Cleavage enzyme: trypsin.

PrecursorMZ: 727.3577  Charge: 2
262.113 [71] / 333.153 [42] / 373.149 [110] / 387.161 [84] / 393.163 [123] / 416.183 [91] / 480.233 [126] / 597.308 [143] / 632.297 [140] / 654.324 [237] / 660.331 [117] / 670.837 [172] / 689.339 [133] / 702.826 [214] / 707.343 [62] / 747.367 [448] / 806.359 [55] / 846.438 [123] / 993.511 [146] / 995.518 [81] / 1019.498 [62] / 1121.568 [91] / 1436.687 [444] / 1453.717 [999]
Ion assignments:
660.331	y5
747.367	y6
846.438	y7
993.511	y8
1121.568	y10
262.113	b2
333.153	b3
707.343	b7
373.149	b4-NH3
689.339	b7-H2O
Top candidate: NFAGAFVSENKNR (0.90)
Precursor mass error: -7.0 ppm
Matched intensity: 31%
Measured neutral mass: 1452.701 Da
Order taken from the database: N1-F2, G4-A5, E9-R13